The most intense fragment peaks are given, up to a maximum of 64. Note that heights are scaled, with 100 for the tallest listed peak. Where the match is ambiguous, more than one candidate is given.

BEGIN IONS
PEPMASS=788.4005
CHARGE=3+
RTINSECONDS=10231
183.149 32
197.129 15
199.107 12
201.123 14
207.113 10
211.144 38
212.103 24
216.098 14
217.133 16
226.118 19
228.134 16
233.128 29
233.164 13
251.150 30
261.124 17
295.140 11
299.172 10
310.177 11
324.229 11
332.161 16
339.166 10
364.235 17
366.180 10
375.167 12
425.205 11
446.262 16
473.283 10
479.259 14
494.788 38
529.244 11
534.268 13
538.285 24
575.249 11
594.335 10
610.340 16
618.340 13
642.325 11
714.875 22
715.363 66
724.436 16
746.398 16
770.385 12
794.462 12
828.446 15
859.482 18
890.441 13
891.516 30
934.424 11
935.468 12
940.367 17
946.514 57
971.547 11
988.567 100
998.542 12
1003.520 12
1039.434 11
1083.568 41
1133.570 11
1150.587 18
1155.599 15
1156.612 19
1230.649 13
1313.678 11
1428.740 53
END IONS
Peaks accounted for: 216.10 -> int GAS, 217.13 -> a(2), 226.12 -> int PGA, 332.16 -> int SFP, 618.34 -> y(5), 714.88 -> y(12)²⁺, 746.40 -> y(6), 770.39 -> b(8)-H2O, 859.48 -> y(7), 935.47 -> b(9), 946.51 -> y(8), 1083.57 -> y(9), 1133.57 -> b(11), 1230.65 -> y(10), 1313.68 -> y(11)-H2O, 1428.74 -> y(12)
Proposed peptide: FPGASIQSFPTFHSLQMLAQR - 90%
Formula: C108H163N29O29S
Intensity explained: 28%
Bond coverage: 7 of 20
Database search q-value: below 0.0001
From protein: Precorrin-6y c5,15-methyltransferase, decarboxylating (cbiET, Q8KFE1)
Taxon: Chlorobaculum tepidum

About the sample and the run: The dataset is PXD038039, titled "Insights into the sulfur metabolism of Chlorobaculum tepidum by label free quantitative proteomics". Organism of origin: Chlorobaculum tepidum TLS. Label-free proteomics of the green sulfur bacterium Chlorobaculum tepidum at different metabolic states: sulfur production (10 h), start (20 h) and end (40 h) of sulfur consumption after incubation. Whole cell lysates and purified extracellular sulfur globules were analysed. Conditions of this sample: material: whole cell lysate; time: 20 hours post incubation. Cleaved with trypsin. Ion dissociation was performed by HCD.